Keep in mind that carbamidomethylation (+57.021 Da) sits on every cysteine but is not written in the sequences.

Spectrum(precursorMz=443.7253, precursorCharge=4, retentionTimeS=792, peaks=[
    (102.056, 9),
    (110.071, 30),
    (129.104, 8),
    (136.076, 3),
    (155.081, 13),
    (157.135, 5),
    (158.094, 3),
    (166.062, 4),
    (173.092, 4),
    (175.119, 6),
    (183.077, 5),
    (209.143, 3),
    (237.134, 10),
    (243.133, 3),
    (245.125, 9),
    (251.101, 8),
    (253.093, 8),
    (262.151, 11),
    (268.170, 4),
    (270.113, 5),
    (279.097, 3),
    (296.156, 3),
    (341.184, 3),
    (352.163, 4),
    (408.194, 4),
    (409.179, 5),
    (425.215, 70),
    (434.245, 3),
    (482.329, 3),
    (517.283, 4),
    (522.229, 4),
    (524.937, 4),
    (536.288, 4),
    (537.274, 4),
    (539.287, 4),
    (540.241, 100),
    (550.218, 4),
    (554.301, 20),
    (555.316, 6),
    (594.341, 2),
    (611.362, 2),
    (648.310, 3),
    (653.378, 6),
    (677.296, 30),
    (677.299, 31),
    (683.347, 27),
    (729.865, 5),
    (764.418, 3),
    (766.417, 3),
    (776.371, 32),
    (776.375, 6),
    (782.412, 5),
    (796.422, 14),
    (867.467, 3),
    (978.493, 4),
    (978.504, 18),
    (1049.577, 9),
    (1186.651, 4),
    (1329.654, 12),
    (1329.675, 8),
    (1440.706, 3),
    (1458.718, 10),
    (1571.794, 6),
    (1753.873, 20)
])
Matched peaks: [(540.241, "y4"), (425.215, "y3"), (776.371, "y6"), (677.299, "y5"), (110.071, "Imm-H"), (978.504, "b9-H2O"), (155.081, "internal GP"), (1329.654, "b12-H2O"), (262.151, "y2"), (1458.718, "y12"), (237.134, "internal VH"), (102.056, "a1"), (245.125, "y2-NH3"), (253.093, "internal HD"), (251.101, "internal YS"), (1329.675, "y11"), (175.119, "y1"), (1571.794, "y13"), (183.077, "b2-H2O"), (729.865, "y12 2+"), (522.229, "y4-H2O"), (408.194, "y3-NH3"), (173.092, "a2"), (352.163, "internal DVH"), (539.287, "b10-H2O 2+"), (1440.706, "y12-H2O"), (158.094, "y1-NH3"), (136.076, "Imm-Y"), (243.133, "internal LE"), (279.097, "internal DY"), (296.156, "b3-H2O"), (766.417, "b7-H2O")]
Call: EALEKRGPDVHDYSR (confident)
Mods: none | Calculated monoisotopic mass: 1770.8649 Da | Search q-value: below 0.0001 | Precursor neutral mass: 1770.872 Da | Order taken from the database: E1-A2, K5-D9

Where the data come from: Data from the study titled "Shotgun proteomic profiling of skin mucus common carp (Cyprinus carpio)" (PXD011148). Sample species: Cyprinus carpio. Sample details: material: skin mucus; treatment: Ichthyophthirius multifiliis exposure by cohabitation; time: 9 days post-exposure; group: exposed 9 days. Digestion: trypsin. Source instrument: TripleTOF 5600.